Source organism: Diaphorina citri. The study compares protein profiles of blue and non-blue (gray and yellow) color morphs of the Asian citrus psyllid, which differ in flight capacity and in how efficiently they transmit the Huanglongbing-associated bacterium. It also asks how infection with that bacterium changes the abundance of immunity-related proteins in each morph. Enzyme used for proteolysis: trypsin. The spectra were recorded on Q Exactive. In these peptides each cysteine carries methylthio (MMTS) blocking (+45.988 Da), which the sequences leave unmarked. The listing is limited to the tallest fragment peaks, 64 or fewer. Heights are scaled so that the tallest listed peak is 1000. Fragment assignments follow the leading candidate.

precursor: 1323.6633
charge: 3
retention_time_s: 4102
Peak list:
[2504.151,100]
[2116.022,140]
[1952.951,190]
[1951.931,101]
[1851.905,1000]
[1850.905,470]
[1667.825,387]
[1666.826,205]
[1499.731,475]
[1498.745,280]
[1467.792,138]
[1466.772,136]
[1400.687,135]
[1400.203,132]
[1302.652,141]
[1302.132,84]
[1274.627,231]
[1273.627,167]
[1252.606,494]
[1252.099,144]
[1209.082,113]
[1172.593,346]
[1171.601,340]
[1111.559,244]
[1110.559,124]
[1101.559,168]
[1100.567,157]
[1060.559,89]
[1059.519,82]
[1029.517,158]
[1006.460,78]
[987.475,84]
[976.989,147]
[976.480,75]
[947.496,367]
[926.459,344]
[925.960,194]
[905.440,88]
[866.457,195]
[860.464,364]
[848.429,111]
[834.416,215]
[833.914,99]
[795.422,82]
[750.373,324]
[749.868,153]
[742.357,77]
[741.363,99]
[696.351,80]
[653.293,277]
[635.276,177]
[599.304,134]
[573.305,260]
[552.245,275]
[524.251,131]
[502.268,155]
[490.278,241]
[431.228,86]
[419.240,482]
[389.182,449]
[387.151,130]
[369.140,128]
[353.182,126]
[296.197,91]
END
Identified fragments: 419.240 y3 | 490.278 y4 | 860.464 y8 | 947.496 y9 | 1110.559 y10 | 1273.627 y11 | 1498.745 y13 | 749.868 y13++ | 1666.826 y15 | 833.914 y15++ | 1850.905 y17 | 925.960 y17++ | 1951.931 y18 | 976.480 y18++ | 1252.099 y22++ | 599.304 b5 | 696.351 b6 | 795.422 b7 | 866.457 b8 | 1029.517 b9 | 1100.567 b10 | 1171.601 b11 | 1466.772 b14 | 741.363 y13-NH3++ | 296.197 int(PVV) | 353.182 int(PSPA) | 369.140 int(EEQ-H2O) | 387.151 int(EEQ) | 389.182 int(PQY) | 431.228 int(PVAY) | 502.268 int(PVAYA) | 552.245 int(PQYY) | 573.305 int(PVAYAA) | 653.293 int(PQYYT) | 926.459 y17++ isotope | 976.989 y18++ isotope | 1274.627 y11 isotope | 1667.825 y15 isotope | 1851.905 y17 isotope
Match: LVEEQPVAYAAPVVPQYYTPSPAPQYYSPTTAAPFR
Match probability: 99%
Modifications: none
Formula: C187H270N42O54
Theoretical neutral mass: 3967.9673 Da
Precursor error: +0.2 ppm
Share of listed intensity explained: 67%
Bonds covered: 18 of 35
Protein: Endocuticle structural glycoprotein SgAbd-2-like isoform X1 (LOC103512170, A0A1S4EFG5)
Location: 136-171
Precursor neutral mass: 3967.968 Da
Order not fixed by the main ion series: L1-Q5, P12-V14, P15-Y18, P20-S21, P22-A23, P24-Q25, P29-A32, P34-R36